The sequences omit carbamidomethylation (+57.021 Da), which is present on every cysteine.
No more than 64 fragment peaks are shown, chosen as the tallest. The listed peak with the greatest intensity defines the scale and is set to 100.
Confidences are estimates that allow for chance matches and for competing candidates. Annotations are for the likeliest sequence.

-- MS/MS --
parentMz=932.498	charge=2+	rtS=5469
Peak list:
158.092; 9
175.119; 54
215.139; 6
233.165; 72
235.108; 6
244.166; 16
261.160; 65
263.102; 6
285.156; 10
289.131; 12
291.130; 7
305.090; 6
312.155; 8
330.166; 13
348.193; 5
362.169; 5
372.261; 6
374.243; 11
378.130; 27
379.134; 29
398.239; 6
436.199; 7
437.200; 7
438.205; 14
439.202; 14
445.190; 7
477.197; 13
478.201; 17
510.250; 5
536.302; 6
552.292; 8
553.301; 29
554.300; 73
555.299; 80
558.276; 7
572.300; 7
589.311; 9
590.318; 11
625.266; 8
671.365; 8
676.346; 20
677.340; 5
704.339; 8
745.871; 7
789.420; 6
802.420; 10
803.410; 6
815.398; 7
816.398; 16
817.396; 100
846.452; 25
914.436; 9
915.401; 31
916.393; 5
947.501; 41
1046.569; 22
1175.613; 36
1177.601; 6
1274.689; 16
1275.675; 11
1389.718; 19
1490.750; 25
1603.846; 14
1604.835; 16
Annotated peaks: 244.166 y2 +PK, 372.261 y3 +K, 589.311 y5 +GC, 676.346 y6 +S, 789.420 y7 +L, 846.452 y8 +G, 947.501 y9 +T, 1046.569 y10 +V, 1175.613 y11 +E, 1274.689 y12 +V, 1389.718 y13 +D, 1490.750 y14 +T, 745.871 y14++, 1603.846 y15 +L, 802.420 y15++, 261.160 b2 +FI, 374.243 b3 +L, 590.318 b5 +TD, 1275.675 b12, 572.300 b5-H2O, 233.165 a2, 305.090 internal-SGC, 312.155 internal-LTD-H2O, 330.166 internal-LTD, 445.190 internal-TDVE, 1604.835 y15 isotope
Suggested sequence: FILTDVEVTGLSGCKPK
Confidence in the match: confident, 99%
Other contenders: n/a
Modified residues: only the fixed ones
Chemical formula: C83H138N20O26S
Monoisotopic mass: 1862.9812 Da
Intensity explained: 43%
Cleavages seen: 13 of 16
Source protein: Odorant binding protein (fmxg18C17, C4TQH4)
Residues: 75-91
Measured neutral mass: 1862.981 Da

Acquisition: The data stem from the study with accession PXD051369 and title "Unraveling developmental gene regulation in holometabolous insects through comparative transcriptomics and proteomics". The sample derives from Bombyx mori. Experimental condition: material: whole animal; time: pupa, day 3 post-pupation; stage: pupa. Protease used: trypsin. Fragmentation by HCD; spectra measured on Orbitrap Exploris 480.